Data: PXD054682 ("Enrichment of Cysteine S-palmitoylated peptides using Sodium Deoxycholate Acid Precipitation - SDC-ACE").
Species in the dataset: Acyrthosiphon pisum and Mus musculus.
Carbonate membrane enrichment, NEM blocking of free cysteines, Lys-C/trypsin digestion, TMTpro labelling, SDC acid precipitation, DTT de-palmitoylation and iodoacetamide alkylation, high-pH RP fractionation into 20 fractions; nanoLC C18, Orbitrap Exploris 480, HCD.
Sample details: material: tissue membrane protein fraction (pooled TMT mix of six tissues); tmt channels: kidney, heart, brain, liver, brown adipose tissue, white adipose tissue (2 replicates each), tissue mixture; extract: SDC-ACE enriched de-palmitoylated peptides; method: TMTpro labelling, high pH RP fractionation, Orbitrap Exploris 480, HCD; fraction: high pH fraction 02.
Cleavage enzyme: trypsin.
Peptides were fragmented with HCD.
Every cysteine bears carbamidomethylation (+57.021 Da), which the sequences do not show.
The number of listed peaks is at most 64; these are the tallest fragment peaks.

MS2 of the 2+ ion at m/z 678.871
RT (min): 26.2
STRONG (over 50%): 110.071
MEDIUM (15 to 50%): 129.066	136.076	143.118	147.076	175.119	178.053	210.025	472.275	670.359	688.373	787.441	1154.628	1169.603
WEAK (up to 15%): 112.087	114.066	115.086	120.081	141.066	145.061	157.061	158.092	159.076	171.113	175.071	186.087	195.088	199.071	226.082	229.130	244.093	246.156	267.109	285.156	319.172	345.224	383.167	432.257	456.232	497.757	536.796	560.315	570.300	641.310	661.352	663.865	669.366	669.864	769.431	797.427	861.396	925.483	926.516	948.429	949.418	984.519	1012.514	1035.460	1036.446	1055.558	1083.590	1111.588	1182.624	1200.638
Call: AVNERVQQSVAR (prob. 0.99)
Bond coverage: 10 of 11 | Protein match: Pyridoxal phosphate homeostasis protein (Plpbp, Q9Z2Y8) | Organism: Mus musculus | Residues whose order the peaks leave open: A1-V2
Peaks accounted for: {"112.087": "imm. R-NH3", "143.118": "a2", "158.092": "y1-NH3", "171.113": "b2", "175.119": "y1", "226.082": "int. NE-H2O", "229.130": "y2-NH3", "244.093": "int. NE", "246.156": "y2", "285.156": "b3", "345.224": "y3", "432.257": "y4", "472.275": "y8^2+", "497.757": "b9-H2O^2+", "536.796": "y9^2+", "560.315": "y5", "570.300": "b5", "669.366": "b6", "669.864": "parent-H2O^2+", "670.359": "parent-NH3^2+", "688.373": "y6", "769.431": "y7-H2O", "787.441": "y7", "797.427": "b7", "925.483": "b8", "926.516": "y8-NH3", "984.519": "a9", "1012.514": "b9", "1055.558": "y9-NH3", "1083.590": "a10", "1111.588": "b10", "1154.628": "a11", "1169.603": "y10-NH3", "1182.624": "b11"}